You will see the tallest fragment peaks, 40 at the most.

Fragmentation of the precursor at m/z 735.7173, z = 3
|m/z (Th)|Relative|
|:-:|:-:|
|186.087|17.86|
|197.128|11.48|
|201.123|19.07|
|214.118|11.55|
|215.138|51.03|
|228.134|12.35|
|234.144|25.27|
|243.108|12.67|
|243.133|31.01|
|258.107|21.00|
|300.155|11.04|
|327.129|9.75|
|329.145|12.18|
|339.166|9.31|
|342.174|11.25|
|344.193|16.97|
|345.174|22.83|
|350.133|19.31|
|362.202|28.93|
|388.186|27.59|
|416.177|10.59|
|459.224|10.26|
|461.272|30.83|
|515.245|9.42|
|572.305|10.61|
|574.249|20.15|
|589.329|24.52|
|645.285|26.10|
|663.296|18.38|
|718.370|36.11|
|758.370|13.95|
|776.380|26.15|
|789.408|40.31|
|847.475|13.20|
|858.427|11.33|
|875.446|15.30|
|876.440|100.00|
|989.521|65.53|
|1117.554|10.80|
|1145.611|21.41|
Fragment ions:
ion	m/z
y2	234.14
y3	362.20
y4	461.27
y5	589.33
y6	718.37
y7	789.41
y8	876.44
y9	989.52
y11	1145.61
b2	243.13
b6	663.30
b7	776.38
b8	875.45
b11	1117.55
y3-H2O	344.19
y3-NH3	345.17
y5-NH3	572.31
y8-H2O	858.43
b3-H2O	388.19
b4-H2O	459.22
b5-H2O	574.25
b6-H2O	645.29
b7-H2O	758.37
a2	215.14
internal NA	186.09
internal LS	201.12
internal VN	214.12
internal QV	228.13
internal NAG	243.11
internal EQ	258.11
internal DAL	300.16
internal AEQ	329.15
internal VNAG	342.17
internal YAD	350.13
internal SAEQ	416.18
Rank 1: ELYADALVNAGVLSAEQVQSK
Chance of being right: 99%
Modified residues: none
Elemental formula: C96H157N25O34
Monoisotopic mass: 2204.1325 Da
Backbone bonds with an ion: 14 of 20
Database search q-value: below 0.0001
Residues the ladder does not order: E1-L2, Y3-A6, N9-A10, S20-K21

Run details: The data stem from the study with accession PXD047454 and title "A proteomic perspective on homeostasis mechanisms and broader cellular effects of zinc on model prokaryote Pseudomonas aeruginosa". This one is from Pseudomonas aeruginosa PAO1. Recorded for this sample: material: cells; medium: M9 minimal medium; time: 16 h (mid-log phase). The protease here was trypsin. The experiment used Q Exactive as its mass spectrometer.